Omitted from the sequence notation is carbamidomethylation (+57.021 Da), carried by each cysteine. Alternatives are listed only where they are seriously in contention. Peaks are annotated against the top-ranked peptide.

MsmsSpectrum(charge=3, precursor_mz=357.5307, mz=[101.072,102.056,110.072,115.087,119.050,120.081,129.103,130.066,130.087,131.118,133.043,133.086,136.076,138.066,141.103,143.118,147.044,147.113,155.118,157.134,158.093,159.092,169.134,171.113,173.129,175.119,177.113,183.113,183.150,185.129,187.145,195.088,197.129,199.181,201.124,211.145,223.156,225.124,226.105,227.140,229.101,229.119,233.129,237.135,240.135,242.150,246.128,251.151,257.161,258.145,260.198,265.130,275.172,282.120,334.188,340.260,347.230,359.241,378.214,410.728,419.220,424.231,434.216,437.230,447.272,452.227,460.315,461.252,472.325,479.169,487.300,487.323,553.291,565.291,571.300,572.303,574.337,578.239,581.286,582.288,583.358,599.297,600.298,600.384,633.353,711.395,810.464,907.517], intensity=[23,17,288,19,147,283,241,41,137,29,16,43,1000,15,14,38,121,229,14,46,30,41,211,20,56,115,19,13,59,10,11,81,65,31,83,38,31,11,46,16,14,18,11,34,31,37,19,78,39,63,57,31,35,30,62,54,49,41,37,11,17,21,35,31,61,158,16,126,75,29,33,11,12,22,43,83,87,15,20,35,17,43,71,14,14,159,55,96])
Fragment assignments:
y1 +K: 147.113
y2 +Q: 275.172
y3 +W: 461.252
y4 +L: 574.337
y5 +H: 711.395
y6 +V: 810.464
y7 +P: 907.517
y1-18: 129.103
y1-17: 130.087
y2-18: 257.161
y2-17: 258.145
a2: 233.129
PVH internal: 334.188
HLW internal: 437.230
PVHL internal: 447.272
HLWQ internal: 565.291
PVHLW internal: 633.353
immonium Q: 101.072
immonium H: 110.072
immonium Y: 136.076
immonium W: 159.092
Assignment: YPVHLWQK
Confidence: confident, 99%
Chemical formula: C53H75N13O11
Calculated monoisotopic mass: 1069.5709 Da
Source protein: Large ribosomal subunit protein bL28m (Mrpl28, Q9D1B9)
Species: Mus musculus
Measured neutral mass: 1069.570 Da

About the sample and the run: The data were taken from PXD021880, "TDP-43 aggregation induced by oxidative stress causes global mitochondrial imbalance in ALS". Species of origin: Mus musculus. Digestion of the proteins employed trypsin. Data acquired on Q Exactive HF. Charge deconvolution was applied to those fragments whose charge was readable.